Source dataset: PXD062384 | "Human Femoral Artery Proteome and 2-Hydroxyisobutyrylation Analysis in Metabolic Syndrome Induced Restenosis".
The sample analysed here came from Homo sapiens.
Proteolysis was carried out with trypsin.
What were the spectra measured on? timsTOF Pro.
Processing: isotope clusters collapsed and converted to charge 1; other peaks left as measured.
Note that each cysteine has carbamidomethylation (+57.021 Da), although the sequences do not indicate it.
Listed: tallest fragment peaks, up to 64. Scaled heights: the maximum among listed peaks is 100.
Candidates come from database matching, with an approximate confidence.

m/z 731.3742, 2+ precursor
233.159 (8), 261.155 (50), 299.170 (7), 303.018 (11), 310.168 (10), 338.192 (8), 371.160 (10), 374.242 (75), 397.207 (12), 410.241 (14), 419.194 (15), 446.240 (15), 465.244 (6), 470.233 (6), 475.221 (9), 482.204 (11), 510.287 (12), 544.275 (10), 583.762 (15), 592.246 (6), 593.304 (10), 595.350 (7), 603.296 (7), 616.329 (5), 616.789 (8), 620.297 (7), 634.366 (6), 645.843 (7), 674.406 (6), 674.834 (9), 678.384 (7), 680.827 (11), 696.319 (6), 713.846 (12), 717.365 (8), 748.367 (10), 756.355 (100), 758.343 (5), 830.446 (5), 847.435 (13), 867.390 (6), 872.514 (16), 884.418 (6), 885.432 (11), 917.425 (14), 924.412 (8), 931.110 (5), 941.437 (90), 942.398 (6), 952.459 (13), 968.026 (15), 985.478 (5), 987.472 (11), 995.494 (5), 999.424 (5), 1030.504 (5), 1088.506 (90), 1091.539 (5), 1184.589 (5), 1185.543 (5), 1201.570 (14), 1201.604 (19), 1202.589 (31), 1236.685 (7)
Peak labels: y(3) +SYK (397.207), y(4) +F (544.275), y(6) +PD (756.355), y(7) +Q (884.418), y(8) +G (941.437), y(9) +F (1088.506), y(10) +L (1201.604), y(11)^2 +F (674.834), b(2) +LF (261.155), b(3) +L (374.242), y(7)-NH3 (867.390), y(8)-NH3 (924.412), internal LFGQ (446.240)
Proposed peptide: LFLFGQPDFSYK
Posterior probability: 0.99
Other possibilities: -
Molecular formula: C73H100N14O18; Monoisotopic mass: 1460.7340 Da; Bonds covered: 8 of 11; Protein's organism: Homo sapiens; Observed mass: 1460.734 Da; Peptide ends: one end was not made by the enzyme